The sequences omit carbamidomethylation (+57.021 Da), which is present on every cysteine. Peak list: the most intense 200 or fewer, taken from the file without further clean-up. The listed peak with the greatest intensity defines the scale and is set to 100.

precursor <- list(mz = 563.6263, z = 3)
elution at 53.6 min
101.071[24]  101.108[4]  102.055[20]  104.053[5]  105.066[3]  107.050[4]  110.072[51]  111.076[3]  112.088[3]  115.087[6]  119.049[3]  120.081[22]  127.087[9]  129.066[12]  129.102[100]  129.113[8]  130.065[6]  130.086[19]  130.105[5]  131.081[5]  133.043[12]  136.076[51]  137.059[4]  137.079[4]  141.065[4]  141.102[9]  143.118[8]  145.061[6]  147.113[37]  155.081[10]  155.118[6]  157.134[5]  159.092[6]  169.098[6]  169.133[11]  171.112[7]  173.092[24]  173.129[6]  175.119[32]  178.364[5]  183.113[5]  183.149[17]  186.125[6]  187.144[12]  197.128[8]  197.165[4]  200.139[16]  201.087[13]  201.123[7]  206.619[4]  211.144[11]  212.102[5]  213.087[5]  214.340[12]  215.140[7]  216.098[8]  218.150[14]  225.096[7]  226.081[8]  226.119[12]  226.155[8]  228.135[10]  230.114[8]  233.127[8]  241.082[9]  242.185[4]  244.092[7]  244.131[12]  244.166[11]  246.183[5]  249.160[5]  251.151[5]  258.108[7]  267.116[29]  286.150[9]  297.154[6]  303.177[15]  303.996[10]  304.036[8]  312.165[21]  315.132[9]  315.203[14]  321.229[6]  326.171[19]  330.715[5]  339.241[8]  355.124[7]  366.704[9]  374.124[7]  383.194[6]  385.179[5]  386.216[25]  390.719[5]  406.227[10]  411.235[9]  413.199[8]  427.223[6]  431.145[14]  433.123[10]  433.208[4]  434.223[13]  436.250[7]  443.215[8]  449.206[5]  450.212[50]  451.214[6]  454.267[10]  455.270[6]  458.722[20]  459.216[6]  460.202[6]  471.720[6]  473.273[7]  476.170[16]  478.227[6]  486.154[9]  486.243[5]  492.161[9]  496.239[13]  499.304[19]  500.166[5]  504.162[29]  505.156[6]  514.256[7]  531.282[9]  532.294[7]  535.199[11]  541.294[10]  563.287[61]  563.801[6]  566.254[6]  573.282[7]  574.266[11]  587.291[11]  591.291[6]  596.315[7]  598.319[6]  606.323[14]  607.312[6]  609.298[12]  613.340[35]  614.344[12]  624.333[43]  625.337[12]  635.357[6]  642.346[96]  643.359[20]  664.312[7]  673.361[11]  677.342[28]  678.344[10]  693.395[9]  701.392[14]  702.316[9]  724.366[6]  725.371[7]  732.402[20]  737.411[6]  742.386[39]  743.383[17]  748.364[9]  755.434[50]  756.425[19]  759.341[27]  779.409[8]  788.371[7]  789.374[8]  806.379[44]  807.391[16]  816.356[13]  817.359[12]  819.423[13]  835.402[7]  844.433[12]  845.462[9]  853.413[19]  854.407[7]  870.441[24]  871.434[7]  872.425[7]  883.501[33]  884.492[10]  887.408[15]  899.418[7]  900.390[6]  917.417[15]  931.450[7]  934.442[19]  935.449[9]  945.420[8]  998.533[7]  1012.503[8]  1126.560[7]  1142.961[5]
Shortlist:
#1 KPIDSTIQENIM(+15.99)QR - very strong
Mods: oxidation on M12; Molecular formula: C70H121N21O25S; Monoisotopic mass: 1687.8563 Da; Bond coverage: 11 of 13; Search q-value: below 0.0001; Neutral mass: 1687.857 Da
Interpreted peaks:
642.346  b6
755.434  b7
450.212  y3
806.379  y6
624.333  b6-H2O
742.386  y6-CH4SO
613.340  y5-CH4SO
175.119  y1
677.342  y5
386.216  y3-CH4SO
870.441  y7-CH4SO
101.071  immonium Q
102.055  immonium E
458.722  y7-H2O(2+)
934.442  y7
326.171  int(PID)
743.383  y6-CH4SO+i
303.177  y2
917.417  y7-NH3
614.344  y5-CH4SO+i
609.298  y10-H2O(2+)
625.337  b6-H2O+i
541.294  b5
678.344  y5+i
454.267  b4
935.449  y7+i
286.150  y2-NH3
226.155  b2
129.113  immonium R
339.241  b3
436.250  b4-H2O
788.371  y6-H2O
737.411  b7-H2O
321.229  b3-H2O
455.270  b4+i
451.214  y3+i
459.216  y7-NH3(2+)
104.053  immonium M
101.108  a1
105.066  b2-NH3(2+)
112.088  immonium R-NH3

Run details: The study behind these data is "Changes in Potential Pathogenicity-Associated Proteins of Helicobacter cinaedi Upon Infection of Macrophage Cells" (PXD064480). organism=Helicobacter cinaedi CCUG 18818 = ATCC BAA-847. Recorded for this sample: strain: ATCC BAA-847. The protease here was trypsin. Instrument of acquisition: Q Exactive HF.